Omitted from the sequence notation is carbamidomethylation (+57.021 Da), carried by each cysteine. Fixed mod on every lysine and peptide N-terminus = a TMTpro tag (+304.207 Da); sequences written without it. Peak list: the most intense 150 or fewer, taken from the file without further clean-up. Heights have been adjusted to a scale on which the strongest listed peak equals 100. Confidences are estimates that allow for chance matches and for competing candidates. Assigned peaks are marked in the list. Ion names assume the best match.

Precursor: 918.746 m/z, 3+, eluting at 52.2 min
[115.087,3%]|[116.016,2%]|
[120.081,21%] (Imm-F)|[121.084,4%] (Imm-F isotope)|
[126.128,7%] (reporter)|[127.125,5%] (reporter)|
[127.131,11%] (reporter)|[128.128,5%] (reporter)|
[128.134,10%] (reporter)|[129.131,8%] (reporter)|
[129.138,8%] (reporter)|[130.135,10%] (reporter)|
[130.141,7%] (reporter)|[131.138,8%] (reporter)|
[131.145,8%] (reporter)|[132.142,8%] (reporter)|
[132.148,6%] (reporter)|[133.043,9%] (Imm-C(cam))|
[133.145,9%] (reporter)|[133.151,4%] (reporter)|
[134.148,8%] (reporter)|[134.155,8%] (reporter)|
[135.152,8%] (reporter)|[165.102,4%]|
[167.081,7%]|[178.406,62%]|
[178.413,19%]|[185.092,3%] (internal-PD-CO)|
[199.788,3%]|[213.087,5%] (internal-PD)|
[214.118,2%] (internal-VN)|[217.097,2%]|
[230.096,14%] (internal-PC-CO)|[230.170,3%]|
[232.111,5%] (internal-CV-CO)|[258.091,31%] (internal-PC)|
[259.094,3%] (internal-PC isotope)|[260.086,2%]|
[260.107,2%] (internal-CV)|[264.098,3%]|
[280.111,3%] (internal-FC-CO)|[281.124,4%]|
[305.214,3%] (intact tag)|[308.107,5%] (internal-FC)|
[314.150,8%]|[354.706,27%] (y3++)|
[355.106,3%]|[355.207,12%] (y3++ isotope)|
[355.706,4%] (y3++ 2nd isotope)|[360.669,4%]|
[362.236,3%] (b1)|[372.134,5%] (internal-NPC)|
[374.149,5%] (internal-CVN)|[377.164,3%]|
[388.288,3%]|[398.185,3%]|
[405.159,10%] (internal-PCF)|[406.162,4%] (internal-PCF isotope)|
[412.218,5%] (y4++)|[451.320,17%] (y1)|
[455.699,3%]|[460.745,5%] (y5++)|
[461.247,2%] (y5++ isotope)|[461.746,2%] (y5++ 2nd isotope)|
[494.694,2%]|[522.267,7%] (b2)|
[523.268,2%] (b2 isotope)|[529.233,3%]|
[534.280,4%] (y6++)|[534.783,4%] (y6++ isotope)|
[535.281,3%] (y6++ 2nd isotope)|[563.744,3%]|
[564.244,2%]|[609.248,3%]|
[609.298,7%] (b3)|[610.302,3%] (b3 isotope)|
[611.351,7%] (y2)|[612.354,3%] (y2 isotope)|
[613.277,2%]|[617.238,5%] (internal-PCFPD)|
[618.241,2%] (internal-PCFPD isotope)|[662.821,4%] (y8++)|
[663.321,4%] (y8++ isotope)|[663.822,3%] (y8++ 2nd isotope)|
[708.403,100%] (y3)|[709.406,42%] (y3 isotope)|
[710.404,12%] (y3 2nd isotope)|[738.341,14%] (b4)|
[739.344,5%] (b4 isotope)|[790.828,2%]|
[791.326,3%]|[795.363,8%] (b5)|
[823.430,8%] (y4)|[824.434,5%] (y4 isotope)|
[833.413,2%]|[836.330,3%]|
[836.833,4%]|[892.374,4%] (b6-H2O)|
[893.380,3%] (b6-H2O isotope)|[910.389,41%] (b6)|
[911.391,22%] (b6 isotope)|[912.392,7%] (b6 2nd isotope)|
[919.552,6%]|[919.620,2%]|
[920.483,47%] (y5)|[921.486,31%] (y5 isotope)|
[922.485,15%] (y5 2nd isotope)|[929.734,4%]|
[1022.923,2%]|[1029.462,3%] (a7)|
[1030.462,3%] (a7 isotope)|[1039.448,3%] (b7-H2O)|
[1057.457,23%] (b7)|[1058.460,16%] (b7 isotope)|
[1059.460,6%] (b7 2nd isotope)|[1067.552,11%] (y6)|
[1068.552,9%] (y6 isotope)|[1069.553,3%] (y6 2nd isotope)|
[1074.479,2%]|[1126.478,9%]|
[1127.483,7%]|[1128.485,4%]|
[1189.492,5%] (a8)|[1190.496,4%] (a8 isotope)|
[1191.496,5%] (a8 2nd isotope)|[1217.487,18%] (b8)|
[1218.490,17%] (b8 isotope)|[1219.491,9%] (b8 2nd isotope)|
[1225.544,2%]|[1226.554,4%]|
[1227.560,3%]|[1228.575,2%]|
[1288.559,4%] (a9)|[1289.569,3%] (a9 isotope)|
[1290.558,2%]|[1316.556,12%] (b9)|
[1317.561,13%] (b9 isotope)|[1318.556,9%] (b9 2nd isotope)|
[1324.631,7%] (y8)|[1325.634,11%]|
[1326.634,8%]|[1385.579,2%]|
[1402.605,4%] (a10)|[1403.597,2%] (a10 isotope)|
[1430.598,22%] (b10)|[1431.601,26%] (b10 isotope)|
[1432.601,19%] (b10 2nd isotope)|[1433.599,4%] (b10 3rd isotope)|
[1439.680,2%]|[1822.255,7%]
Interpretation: GCSEGDFCVNPCFPDPCK (99%)
Explained intensity: 80%; Backbone bonds with an ion: 16 of 17; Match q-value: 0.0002; Observed mass: 2753.216 Da; Order not shown by the fragments: P11-C12

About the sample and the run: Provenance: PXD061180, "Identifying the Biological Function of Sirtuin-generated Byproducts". In terms of species, the sample is from Homo sapiens. enzyme=trypsin. Run on Orbitrap Fusion Lumos, fragmented with HCD.